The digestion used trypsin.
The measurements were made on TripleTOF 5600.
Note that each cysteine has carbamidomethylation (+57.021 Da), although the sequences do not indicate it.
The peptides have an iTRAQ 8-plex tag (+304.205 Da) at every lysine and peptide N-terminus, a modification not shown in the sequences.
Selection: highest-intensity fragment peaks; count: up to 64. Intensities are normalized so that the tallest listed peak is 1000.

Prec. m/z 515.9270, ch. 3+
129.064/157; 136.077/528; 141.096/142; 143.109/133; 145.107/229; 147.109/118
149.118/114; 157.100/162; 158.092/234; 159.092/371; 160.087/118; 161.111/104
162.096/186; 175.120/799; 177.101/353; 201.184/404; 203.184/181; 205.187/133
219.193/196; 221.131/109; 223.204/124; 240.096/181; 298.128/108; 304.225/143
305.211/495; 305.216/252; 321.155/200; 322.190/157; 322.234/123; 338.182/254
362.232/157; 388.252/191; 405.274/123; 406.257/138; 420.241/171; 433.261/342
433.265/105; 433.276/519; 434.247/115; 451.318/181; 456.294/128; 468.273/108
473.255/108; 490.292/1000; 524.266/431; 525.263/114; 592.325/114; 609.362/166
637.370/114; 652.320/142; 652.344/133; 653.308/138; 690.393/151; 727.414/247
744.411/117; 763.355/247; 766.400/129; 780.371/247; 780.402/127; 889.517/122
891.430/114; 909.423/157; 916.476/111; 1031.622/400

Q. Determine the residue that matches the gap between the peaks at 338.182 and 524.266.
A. The spacing comes out at 186.084. That corresponds to tryptophan (W), residue mass 186.079.

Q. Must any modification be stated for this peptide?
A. None to report.

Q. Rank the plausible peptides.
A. QGFEQQWYR 0.99

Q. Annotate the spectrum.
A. {"Y immonium": 136.077, "y1-17": 158.092, "W immonium": 159.092, "y1": 175.120, "cleaved tag": 305.211, "y2-17": 321.155, "y2": 338.182, "a1": 405.274, "b1": 433.276, "b2": 490.292, "y3": 524.266, "a3": 609.362, "b3": 637.370, "y4": 652.320, "y5-17": 763.355, "b4": 766.400, "y5": 780.371, "y6": 909.423}

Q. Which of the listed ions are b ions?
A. b1, b2, b3 and b4.

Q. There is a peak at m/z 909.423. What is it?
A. Peak m/z 909.423 -> y6: the last 6 residues (EQQWYR), charge 1+.